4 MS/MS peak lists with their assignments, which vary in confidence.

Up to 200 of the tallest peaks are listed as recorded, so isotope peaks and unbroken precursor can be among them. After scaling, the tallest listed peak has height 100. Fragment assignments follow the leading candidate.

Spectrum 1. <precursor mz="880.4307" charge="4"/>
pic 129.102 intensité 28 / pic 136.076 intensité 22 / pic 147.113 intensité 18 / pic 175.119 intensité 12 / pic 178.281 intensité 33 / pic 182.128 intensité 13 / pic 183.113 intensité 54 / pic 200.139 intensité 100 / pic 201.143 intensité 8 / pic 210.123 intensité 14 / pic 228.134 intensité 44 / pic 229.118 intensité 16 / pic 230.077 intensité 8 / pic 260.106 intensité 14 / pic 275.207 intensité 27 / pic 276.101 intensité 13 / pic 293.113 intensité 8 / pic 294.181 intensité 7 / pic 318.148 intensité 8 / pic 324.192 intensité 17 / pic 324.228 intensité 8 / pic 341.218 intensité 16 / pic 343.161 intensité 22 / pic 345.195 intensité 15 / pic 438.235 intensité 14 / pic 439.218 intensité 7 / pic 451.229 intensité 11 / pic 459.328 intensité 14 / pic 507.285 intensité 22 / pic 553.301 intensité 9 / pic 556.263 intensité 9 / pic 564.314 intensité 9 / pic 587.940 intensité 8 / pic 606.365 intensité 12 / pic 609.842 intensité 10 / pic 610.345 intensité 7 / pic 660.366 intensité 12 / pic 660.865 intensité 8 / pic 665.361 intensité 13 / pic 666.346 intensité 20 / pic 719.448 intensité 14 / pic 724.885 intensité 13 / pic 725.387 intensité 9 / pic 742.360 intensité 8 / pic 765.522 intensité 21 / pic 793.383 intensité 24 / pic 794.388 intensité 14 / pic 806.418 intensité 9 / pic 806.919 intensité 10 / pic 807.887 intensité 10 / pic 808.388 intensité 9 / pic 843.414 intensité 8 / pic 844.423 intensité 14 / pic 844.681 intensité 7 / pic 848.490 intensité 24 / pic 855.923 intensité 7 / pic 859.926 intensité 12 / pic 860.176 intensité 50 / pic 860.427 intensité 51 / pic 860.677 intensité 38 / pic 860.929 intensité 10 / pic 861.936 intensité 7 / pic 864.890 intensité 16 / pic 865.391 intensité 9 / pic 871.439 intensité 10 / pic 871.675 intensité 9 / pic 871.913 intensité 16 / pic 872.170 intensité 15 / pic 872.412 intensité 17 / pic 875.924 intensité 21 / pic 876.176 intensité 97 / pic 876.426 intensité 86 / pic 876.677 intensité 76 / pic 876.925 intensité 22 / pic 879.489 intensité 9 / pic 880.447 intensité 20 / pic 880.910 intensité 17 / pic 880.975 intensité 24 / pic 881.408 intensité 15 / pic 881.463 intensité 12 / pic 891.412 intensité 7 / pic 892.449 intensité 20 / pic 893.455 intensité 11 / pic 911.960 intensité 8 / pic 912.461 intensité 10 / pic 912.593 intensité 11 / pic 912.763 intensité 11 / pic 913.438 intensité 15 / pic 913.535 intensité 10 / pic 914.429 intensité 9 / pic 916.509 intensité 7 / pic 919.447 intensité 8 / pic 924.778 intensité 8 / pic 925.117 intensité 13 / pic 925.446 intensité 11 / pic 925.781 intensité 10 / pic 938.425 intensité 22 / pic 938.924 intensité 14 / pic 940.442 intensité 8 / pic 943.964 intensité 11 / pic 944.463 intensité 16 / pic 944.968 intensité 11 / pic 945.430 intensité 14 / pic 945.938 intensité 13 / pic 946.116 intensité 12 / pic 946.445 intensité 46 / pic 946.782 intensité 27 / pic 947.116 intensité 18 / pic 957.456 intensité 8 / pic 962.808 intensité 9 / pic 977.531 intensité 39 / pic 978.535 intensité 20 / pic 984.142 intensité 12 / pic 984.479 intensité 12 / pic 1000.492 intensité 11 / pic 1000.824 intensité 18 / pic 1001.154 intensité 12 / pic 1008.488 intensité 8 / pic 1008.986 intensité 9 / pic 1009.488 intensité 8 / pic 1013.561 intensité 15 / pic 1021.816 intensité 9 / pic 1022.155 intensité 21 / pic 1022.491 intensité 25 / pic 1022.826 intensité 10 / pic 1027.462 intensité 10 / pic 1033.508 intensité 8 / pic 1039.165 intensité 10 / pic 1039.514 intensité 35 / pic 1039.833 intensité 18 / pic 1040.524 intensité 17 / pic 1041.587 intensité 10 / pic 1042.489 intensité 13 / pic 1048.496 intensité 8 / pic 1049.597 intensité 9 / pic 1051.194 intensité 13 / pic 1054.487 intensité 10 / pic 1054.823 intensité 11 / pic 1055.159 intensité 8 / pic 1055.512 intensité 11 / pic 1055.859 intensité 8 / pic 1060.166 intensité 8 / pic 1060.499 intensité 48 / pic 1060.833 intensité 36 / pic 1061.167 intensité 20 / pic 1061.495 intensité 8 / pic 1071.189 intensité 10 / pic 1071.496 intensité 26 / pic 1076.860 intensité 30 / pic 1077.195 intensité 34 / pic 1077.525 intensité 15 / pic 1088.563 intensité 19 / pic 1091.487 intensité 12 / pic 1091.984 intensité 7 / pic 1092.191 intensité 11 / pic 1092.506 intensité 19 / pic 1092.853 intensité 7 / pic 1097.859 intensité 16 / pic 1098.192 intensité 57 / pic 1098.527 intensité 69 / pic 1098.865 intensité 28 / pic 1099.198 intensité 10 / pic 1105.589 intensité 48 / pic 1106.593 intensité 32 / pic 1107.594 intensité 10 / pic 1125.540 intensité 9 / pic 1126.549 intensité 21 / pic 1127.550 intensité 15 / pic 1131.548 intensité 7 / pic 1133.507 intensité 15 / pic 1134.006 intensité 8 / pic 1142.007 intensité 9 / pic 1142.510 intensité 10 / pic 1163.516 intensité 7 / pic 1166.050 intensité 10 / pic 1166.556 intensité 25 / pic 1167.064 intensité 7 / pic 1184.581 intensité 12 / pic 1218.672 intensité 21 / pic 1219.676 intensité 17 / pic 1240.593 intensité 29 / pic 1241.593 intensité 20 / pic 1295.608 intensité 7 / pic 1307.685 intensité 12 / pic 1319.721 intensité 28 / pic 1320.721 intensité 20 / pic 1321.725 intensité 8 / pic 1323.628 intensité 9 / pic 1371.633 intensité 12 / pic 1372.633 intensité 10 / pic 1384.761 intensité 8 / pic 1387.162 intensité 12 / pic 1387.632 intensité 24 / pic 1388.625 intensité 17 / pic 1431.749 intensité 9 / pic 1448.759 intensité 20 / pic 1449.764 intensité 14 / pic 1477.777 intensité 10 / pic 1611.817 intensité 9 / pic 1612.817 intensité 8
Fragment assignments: nothing assigned
Possible peptides: no confident match

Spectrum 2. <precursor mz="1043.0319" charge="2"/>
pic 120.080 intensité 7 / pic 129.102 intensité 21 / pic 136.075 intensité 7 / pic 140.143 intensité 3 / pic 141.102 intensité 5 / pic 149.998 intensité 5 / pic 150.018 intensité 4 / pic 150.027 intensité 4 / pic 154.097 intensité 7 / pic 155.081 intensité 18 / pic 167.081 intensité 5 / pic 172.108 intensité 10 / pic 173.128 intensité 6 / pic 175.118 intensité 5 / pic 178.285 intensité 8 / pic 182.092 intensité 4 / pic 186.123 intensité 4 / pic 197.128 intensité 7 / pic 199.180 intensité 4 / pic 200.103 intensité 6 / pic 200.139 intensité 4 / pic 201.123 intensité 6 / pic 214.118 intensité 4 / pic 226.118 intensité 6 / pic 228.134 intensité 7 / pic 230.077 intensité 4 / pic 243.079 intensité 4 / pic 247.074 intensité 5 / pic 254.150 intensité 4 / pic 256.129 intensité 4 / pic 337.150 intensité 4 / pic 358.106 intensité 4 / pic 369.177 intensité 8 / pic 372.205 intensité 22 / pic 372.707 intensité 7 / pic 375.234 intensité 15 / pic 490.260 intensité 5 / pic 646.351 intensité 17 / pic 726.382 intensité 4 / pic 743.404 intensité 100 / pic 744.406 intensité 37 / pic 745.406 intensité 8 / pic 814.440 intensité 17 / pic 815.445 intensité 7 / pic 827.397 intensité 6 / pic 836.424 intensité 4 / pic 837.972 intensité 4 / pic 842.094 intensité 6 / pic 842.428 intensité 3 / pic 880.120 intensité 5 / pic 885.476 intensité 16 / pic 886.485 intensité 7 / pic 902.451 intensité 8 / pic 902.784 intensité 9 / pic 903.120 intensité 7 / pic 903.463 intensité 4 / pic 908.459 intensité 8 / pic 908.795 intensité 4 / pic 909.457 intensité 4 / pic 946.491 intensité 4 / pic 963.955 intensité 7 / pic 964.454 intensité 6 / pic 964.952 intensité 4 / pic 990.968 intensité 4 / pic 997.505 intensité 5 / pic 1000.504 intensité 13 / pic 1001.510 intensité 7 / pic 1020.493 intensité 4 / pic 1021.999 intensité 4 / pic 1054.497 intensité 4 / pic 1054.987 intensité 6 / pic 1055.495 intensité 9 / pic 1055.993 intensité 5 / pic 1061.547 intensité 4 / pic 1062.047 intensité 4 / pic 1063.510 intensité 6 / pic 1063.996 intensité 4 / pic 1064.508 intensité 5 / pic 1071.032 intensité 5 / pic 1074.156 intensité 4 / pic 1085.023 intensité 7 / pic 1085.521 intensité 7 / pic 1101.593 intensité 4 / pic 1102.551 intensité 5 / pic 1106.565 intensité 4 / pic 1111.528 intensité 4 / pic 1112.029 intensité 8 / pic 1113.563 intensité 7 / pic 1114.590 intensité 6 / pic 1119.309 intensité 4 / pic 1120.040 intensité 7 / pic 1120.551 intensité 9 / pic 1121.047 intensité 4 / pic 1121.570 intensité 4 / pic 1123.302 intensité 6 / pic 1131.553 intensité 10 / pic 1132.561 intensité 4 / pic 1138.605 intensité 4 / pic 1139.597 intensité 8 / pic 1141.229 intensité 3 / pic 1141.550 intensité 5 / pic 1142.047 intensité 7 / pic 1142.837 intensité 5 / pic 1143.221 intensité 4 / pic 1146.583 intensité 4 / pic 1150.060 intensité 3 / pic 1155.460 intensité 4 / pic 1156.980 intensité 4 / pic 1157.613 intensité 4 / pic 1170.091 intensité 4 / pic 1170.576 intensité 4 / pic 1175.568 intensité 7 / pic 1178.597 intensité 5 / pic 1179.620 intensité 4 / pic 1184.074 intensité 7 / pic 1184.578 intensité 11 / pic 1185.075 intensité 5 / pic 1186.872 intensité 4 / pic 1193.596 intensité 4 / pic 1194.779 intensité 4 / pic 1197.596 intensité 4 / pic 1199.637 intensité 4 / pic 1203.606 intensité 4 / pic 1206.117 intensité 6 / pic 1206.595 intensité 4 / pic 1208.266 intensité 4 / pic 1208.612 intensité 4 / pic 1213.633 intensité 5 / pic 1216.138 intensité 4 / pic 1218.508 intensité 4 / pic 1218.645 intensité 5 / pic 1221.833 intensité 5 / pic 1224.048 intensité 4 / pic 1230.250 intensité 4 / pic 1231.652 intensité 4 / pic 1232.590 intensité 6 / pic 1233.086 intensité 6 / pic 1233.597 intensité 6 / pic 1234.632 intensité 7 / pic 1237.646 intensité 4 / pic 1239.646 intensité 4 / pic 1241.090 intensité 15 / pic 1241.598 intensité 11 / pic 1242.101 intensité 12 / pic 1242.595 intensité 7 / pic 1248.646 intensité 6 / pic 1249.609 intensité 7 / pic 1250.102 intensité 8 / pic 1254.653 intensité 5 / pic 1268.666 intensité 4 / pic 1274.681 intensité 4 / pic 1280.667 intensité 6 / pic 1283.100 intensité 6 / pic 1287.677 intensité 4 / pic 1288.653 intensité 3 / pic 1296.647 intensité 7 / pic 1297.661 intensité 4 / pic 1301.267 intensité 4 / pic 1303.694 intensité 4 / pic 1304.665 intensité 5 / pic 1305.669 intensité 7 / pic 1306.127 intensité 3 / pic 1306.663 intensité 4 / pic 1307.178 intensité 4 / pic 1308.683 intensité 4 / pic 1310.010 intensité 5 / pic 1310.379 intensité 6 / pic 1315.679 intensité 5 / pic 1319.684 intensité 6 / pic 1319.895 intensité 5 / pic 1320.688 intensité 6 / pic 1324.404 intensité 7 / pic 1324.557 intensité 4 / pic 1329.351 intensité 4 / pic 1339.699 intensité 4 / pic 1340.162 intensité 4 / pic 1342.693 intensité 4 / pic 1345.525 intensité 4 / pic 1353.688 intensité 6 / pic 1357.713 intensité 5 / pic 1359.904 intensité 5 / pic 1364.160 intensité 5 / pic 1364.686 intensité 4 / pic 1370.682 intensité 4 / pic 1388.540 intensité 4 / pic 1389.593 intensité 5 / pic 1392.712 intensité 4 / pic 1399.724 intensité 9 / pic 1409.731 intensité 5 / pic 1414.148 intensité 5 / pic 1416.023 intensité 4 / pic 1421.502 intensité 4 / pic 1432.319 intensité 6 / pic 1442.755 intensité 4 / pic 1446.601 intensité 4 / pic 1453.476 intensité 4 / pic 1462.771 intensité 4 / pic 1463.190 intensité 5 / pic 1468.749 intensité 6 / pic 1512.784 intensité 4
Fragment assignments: nothing assigned
Possible peptides: unidentified

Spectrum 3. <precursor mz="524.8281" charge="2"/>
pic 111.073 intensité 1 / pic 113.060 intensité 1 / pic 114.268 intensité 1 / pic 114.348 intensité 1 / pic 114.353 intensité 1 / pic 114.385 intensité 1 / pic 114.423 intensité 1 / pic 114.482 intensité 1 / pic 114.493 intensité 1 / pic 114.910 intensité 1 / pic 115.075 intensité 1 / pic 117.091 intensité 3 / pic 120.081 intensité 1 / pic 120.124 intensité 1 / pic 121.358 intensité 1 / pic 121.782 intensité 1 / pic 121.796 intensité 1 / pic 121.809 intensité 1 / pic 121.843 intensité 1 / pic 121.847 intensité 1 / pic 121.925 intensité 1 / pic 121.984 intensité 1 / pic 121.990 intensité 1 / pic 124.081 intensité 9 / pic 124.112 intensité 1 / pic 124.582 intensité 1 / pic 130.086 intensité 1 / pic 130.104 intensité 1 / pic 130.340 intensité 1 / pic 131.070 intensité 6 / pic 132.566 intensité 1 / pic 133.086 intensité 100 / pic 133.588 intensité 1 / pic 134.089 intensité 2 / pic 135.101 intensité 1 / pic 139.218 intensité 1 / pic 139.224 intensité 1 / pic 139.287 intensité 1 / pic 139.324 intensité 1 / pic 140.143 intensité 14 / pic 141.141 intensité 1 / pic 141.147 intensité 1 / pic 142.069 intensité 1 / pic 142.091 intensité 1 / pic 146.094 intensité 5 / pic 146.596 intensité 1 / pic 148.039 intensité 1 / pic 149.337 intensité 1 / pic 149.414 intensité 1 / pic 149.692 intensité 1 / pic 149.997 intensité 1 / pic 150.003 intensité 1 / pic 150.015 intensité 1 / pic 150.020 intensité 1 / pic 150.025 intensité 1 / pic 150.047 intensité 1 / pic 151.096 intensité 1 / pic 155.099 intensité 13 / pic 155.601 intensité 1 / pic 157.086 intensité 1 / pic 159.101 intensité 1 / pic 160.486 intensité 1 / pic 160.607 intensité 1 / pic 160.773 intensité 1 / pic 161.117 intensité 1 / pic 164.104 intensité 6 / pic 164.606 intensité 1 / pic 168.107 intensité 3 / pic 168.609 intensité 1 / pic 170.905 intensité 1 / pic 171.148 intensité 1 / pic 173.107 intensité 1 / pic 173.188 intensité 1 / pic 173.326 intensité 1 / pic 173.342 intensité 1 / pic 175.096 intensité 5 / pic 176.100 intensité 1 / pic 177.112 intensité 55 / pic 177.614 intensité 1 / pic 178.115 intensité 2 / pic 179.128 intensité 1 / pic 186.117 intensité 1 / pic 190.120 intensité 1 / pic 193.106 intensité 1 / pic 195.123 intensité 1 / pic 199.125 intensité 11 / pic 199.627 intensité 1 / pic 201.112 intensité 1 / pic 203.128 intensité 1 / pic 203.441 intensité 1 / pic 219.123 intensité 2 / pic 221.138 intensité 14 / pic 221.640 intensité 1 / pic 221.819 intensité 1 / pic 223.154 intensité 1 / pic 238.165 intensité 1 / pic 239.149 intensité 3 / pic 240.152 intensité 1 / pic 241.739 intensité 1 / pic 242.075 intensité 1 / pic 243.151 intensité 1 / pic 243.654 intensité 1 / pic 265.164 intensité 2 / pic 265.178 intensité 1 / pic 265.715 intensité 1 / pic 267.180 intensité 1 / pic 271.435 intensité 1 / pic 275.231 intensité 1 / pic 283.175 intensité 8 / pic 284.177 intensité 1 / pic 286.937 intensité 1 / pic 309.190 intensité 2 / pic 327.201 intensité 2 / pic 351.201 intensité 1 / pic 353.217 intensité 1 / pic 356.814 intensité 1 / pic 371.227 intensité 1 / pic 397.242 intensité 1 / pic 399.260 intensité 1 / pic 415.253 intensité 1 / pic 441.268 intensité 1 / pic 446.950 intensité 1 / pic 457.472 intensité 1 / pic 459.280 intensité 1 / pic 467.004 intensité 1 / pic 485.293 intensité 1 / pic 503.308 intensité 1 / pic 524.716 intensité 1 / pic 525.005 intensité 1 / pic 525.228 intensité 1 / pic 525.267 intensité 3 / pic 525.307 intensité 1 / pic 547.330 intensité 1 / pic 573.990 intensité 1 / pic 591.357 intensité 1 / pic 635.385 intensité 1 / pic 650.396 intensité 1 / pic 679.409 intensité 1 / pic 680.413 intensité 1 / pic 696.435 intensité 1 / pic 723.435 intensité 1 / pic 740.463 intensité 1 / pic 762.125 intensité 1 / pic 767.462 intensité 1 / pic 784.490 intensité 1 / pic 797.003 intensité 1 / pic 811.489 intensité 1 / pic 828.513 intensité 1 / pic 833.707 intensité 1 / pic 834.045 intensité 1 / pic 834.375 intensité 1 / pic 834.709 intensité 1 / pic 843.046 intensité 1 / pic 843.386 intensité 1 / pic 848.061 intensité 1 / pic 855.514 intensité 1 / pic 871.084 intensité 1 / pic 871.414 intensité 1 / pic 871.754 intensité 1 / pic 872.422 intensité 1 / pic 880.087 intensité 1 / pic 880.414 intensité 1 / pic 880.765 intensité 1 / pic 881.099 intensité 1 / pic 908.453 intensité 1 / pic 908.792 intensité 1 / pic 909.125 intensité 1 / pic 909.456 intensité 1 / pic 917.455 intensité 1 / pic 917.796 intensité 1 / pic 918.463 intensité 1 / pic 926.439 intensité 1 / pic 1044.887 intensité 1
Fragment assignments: nothing assigned
Possible peptides: not identified

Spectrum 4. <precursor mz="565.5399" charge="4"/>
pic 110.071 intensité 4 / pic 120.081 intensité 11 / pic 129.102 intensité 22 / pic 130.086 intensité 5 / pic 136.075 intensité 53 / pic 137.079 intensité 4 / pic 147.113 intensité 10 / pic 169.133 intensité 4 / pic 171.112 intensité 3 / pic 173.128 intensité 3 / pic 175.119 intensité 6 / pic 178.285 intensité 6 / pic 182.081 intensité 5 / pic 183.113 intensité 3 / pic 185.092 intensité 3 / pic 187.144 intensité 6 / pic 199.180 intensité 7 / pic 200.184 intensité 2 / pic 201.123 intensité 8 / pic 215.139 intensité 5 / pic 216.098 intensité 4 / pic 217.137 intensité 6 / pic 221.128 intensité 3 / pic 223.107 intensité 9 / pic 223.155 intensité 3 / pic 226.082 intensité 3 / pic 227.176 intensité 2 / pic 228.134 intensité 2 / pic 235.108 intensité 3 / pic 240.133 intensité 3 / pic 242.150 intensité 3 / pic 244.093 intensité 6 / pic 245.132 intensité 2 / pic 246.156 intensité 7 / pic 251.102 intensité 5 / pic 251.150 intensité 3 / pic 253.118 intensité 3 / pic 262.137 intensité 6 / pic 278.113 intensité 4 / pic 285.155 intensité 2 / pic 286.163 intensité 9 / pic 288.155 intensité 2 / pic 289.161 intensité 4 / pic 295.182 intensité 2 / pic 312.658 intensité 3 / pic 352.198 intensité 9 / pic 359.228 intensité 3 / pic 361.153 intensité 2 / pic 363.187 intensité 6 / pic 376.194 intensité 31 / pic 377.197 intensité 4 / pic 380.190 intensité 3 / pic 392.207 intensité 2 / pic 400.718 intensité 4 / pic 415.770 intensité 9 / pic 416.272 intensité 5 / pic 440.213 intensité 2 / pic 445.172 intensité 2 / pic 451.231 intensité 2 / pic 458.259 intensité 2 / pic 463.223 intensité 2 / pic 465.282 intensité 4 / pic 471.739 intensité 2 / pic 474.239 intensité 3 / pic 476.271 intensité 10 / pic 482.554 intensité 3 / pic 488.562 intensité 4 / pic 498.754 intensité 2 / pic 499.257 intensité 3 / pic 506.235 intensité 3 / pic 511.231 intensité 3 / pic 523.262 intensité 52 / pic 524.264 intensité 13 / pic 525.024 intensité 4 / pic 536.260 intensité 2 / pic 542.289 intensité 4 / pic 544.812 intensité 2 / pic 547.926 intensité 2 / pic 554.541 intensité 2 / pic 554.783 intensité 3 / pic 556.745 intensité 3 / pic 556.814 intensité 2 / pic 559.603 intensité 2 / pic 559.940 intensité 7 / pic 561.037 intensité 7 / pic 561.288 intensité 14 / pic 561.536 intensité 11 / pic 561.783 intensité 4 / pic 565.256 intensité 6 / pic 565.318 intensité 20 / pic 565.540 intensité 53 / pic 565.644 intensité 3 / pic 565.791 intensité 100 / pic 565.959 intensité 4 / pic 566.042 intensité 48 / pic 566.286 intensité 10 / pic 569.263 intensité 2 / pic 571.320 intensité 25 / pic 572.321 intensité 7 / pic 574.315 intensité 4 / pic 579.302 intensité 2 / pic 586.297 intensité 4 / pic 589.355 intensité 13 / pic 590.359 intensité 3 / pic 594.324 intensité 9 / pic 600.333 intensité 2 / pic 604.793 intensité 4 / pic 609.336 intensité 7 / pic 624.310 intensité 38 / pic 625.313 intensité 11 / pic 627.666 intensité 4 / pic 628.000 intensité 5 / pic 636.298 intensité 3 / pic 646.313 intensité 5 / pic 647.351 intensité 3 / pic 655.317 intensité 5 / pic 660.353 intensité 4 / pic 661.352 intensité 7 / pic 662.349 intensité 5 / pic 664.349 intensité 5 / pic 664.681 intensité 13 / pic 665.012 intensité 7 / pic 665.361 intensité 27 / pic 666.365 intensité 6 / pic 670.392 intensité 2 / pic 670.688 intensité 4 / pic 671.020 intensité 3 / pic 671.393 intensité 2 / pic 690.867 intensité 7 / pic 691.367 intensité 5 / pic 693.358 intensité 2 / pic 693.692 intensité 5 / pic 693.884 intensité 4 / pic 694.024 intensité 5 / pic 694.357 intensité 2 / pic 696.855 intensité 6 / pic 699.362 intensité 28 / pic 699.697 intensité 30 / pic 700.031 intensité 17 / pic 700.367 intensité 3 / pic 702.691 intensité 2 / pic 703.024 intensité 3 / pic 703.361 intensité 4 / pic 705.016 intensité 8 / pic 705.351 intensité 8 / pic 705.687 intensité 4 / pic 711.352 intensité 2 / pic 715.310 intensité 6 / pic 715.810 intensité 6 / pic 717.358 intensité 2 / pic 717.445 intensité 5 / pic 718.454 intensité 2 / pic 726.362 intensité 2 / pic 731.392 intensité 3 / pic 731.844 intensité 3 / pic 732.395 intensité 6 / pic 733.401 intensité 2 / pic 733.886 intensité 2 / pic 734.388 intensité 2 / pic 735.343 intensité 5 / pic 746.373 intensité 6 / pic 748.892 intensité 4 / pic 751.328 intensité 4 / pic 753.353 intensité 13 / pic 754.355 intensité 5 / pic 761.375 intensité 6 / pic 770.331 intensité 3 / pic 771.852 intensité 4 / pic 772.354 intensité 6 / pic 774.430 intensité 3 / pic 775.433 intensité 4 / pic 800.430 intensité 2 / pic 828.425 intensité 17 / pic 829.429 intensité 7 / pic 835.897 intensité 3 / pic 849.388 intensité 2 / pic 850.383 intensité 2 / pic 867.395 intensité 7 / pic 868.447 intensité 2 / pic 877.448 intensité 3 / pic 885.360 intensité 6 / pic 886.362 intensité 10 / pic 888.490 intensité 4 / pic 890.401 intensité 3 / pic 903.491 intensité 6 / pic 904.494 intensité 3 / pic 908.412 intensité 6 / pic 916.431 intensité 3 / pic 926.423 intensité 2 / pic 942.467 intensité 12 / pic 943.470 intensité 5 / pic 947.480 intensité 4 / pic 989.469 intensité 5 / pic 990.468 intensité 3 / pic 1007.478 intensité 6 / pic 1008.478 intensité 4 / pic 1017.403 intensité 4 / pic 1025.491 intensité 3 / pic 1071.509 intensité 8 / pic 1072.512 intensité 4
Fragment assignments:
- immonium F, 120.081
- y_1-H2O, 129.102
- y_1-NH3, 130.086
- immonium Y, 136.075
- immonium Y+i, 137.079
- y_1, 147.113
- a_2, 235.108
- y_2, 262.137
- y_5²⁺, 295.182
- y_3, 363.187
- y_4-H2O, 458.259
- y_4, 476.271
- precursor-H2O⁴⁺, 561.037
- precursor-NH3⁴⁺, 561.288
- precursor-NH3⁴⁺+i, 561.536
- precursor-NH3⁴⁺+2i, 561.783
- y_5, 589.355
- y_5+i, 590.359
- y_12²⁺, 661.352
- y_14²⁺, 732.395
- b_15²⁺, 835.897
- b_7-H2O, 849.388
- b_7, 867.395
Possible peptides:
  DFQEYLAAVESSMKALLTDK, high
Calculated monoisotopic mass: 2258.1141 Da | Explained intensity: 15%

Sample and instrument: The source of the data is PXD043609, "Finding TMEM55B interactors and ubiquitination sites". Sample organism: Homo sapiens. The study asks how the lysosomal protein TMEM55B coordinates cellular responses to oxidative stress. GFP-tagged TMEM55B (wild type or the PPXY-motif mutant P66A) was immunoprecipitated from U2OS cells treated with or without sodium arsenite, and the interactors and ubiquitination sites of TMEM55B were identified by mass spectrometry. Recorded for this sample: strain: U2OS; material: cells; genotype: overexpression of TMEM55B-GFP; extract: GFP immunoprecipitation, gel bands. The digesting enzyme was trypsin. Run on Orbitrap Fusion Lumos, fragmented with HCD.